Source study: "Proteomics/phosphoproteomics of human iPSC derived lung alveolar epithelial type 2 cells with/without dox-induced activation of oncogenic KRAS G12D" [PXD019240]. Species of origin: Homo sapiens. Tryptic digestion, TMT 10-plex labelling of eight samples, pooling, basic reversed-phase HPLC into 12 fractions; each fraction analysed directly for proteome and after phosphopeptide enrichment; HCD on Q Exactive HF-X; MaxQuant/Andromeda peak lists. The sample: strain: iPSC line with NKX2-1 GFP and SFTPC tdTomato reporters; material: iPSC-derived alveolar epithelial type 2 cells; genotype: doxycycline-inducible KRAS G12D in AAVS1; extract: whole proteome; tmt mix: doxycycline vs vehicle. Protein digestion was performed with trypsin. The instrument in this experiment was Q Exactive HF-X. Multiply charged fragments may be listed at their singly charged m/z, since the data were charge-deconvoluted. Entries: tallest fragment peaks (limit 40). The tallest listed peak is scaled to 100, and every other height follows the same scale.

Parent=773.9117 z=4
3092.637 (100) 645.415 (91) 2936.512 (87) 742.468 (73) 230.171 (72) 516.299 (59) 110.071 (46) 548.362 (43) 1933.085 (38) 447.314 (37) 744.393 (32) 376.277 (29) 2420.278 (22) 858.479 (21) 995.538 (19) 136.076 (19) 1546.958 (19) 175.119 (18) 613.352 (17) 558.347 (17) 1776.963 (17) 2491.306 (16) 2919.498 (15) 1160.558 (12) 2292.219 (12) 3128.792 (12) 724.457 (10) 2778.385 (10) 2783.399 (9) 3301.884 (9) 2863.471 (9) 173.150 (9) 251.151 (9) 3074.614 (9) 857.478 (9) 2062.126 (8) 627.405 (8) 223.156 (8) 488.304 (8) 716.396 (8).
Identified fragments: y1 +R 175.119; y10 1160.558; b12 1933.085; b13 +E 2062.126; b15 +TE 2292.219; b16 +Q 2420.278; b17 +A 2491.306; parent 3092.637; intact tag 230.171
Peptide candidates: {"[+229.1629]-SSGFSGK[+229.1629]GFK[+229.1629]FDETEQALANER": "90%"}
Formula: C128[13C]12H217N32[15N]3O43
Monoisotopic mass: 3091.6183 Da
Mass error: -0.2 ppm
Share of listed intensity explained: 28%
Backbone bonds with an ion: 6 of 21
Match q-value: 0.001
From protein: Probable ATP-dependent RNA helicase DDX46 (DDX46, Q7L014)
Location: 770-791
Protein's organism: Homo sapiens
Order not shown by the fragments: S1-D12, T14-E15, L18-E21